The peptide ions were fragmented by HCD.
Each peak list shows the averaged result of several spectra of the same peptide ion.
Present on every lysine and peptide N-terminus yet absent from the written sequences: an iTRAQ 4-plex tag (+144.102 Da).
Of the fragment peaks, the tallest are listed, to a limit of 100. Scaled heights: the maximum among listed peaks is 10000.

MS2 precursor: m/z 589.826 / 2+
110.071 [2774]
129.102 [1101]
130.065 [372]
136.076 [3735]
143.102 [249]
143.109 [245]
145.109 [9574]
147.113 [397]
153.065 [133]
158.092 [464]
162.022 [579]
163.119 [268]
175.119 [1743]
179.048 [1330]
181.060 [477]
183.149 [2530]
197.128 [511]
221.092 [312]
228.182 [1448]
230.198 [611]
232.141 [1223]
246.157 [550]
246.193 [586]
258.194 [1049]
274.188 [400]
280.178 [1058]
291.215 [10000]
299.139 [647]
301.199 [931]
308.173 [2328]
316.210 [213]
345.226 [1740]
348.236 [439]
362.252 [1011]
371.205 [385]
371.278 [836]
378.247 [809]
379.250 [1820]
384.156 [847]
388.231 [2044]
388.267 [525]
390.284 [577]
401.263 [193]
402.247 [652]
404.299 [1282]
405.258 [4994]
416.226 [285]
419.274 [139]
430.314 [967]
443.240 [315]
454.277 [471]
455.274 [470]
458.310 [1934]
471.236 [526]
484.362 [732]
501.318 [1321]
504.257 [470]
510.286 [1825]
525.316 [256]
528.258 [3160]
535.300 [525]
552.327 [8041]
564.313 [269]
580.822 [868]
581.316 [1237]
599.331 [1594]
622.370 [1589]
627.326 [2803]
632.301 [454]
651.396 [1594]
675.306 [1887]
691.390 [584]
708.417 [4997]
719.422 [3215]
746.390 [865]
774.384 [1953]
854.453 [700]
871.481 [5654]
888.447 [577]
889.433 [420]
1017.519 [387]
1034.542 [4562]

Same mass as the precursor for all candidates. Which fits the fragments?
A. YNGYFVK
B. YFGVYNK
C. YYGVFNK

C (YYGVFNK).

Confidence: 99%
Annotation:
imm. Y 136.076
whole tag 145.109
internal YG 221.092
y1-NH3 274.188
a1 280.178
y1 291.215
b1 308.173
y2-NH3 388.231
y2 405.258
a2 443.240
b2 471.236
b3 528.258
y3-NH3 535.300
y3 552.327
precursor-H2O^2 580.822
precursor-NH3^2 581.316
a4 599.331
b4 627.326
y4 651.396
y5-NH3 691.390
y5 708.417
y6-NH3 854.453
y6 871.481